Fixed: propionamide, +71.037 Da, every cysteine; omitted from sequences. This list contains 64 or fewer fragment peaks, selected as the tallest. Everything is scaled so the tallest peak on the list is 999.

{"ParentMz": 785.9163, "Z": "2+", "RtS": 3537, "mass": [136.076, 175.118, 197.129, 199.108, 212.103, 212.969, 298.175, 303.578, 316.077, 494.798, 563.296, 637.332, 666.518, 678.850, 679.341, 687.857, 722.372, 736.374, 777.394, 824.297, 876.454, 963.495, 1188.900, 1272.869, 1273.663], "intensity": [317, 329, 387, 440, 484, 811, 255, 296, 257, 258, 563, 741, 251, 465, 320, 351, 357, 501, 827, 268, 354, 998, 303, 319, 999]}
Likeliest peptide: VPTPNVSVVDLTCR [near certain, 99%]
PTMs: only the fixed ones; Elemental formula: C67H115N19O22S; Calculated monoisotopic mass: 1569.8185 Da; Precursor error: -0.3 ppm; Intensity explained: 70%; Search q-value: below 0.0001; Measured neutral mass: 1569.818 Da; Order not shown by the fragments: P4-V6, V9-D10, L11-C13
Assignments: 175.12 is y_1 | 197.13 is b_2 | 199.11 is int. PT | 212.10 is int. PN | 298.18 is b_3 | 563.30 is y_4 | 637.33 is y_11++ | 678.85 is y_12-H2O++ | 679.34 is y_12-NH3++ | 687.86 is y_12++ | 736.37 is y_13++ | 777.39 is y_6 | 876.45 is y_7 | 963.50 is y_8 | 1273.66 is y_11

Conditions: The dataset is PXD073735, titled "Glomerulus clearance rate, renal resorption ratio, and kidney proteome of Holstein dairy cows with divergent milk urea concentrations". The sample under study is from Bos taurus. Experimental condition: strain: German Holstein; material: kidney cortex and medulla; medium: total mixed ration, 15% crude protein. The digestion used trypsin. The data come from Q Exactive HF.